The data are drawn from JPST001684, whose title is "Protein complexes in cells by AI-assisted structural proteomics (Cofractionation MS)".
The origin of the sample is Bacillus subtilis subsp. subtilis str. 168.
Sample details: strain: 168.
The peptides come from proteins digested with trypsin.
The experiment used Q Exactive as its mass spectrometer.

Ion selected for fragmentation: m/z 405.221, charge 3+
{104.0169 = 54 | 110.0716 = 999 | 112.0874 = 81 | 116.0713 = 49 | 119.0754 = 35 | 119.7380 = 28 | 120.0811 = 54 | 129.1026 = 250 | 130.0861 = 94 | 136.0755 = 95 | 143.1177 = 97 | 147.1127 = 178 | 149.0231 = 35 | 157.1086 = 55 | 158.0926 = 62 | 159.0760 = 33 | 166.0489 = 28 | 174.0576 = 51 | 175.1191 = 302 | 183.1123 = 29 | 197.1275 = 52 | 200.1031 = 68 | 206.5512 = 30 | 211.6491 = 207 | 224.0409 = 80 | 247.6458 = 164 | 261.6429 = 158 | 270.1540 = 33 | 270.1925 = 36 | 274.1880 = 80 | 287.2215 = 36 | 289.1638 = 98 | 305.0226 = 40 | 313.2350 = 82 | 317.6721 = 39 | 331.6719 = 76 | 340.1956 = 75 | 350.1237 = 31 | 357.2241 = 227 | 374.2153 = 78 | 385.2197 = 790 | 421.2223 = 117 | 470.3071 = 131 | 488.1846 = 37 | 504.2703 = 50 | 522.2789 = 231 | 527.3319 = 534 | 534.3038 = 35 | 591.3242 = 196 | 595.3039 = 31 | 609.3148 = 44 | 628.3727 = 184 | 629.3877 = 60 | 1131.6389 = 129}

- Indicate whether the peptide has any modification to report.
  Affirmative: oxidation on M8.

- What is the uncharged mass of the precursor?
  Using (m/z − 1.00728) × 3, the mass is 1212.641 Da.

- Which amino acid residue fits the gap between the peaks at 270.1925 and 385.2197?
  The step is 115.0272; aspartate (D) has residue mass 115.0269 and matches it.

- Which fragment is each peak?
  imm(H) 110.07; b3 385.22; y5-CH4SO 527.33; y1 175.12; b4 522.28; a3 357.22; y5 591.32; b4^2 261.64; y4-CH4SO 470.31; y3 421.22; imm(R-NH3) 112.09; y2 274.19; b6-H2O^2 331.67; y1-NH3 158.09; y1-H2O 157.11; b4-H2O 504.27; b2 270.19; y4 534.30; TG internal 159.08

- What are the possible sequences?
  1. RIDHTGIM(ox)VR (99%)

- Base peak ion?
  Ion: imm(H). m/z: 110.0716. Corresponds to the immonium ion of histidine.